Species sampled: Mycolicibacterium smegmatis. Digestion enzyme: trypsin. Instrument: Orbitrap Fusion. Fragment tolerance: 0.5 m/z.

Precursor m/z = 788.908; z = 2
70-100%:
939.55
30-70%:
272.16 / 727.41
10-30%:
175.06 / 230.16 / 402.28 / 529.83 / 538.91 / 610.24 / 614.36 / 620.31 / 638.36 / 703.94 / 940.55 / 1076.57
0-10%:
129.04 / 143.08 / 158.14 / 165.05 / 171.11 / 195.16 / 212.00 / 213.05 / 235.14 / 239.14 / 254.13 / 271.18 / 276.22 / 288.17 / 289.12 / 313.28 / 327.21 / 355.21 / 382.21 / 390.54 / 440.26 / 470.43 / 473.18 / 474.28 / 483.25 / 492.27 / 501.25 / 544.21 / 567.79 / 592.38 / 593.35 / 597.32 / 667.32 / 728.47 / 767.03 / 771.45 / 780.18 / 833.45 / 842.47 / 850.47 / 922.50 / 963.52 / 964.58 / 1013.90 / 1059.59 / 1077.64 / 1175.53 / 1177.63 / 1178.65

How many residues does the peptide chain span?
It has 14 residues.

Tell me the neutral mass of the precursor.
1575.801 Da, obtained as 2 × (m/z − 1.00728).

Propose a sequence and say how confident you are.
GLTQTHPDIPDNIR (99%)

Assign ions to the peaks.
ion	m/z
a2	143.08
y1-17	158.14
b2	171.11
y1	175.06
b3-18	254.13
y2-17	271.18
b3	272.16
y2	288.17
b4-18	382.21
y3	402.28
y8^2	470.43
b5-18	483.25
b5	501.25
y9-18^2	529.83
y9^2	538.91
y5-17	597.32
a6	610.24
y5	614.36
b6-18	620.31
b6	638.36
y12^2	703.94
y6	727.41
y6 isotope	728.47
precursor-18^2	780.18
b8-17	833.45
y7	842.47
b8	850.47
y8-17	922.50
y8	939.55
y8 isotope	940.55
b9	963.52
b9 isotope	964.58
y9-17	1059.59
y9	1076.57
y9 isotope	1077.64
b11	1175.53
y10	1177.63
y10 isotope	1178.65

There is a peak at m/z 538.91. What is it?
That's y9^2 at m/z 538.91, in other words the last 9 residues (HPDIPDNIR), charge 2+.

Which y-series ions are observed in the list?
y1, y2, y3, y5, y6, y7, y8, y9, y10 and y12.

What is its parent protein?
Glycogen debranching enzyme GlgX (glgX, I7GFV2), residues 167 to 180.

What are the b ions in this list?
b2, b3, b5, b6, b8, b9 and b11.